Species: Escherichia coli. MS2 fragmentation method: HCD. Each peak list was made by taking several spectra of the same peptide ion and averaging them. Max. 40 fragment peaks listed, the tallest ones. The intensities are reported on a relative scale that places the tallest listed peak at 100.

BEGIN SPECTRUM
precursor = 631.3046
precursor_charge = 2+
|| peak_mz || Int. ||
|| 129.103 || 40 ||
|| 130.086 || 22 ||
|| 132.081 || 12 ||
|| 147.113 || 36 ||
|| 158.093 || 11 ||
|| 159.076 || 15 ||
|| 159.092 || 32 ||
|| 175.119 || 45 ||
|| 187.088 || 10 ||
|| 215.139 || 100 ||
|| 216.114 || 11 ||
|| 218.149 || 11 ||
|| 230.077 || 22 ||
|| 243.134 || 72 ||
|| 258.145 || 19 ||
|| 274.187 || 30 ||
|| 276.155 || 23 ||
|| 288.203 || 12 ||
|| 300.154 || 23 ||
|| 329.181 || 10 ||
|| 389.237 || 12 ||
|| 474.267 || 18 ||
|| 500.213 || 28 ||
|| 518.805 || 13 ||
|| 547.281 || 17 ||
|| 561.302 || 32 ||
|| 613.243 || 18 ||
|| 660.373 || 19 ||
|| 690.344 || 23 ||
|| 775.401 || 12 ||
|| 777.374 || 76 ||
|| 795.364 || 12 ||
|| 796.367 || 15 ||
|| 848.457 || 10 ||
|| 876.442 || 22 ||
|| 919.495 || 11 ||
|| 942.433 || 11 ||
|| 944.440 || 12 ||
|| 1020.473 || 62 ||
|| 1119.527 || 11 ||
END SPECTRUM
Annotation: 175.119: y1, 274.187: y2, 547.281: y5, 660.373: y6, 775.401: y7, 876.442: y8, 1119.527: y11, 158.093: y1-NH3
Potential peptides:
* AAGGETDLSDAVR - 0.99
Modified residues: none
Elemental formula: C50H84N16O22
Monoisotopic mass: 1260.5946 Da
Explained intensity: 17%
Cleavages seen: 7 of 12
From protein: Fructose-bisphosphate aldolase class 1 (fbaB, P0A991)
Position in protein: 292-304
Order taken from the database: G3-E5, S9-A11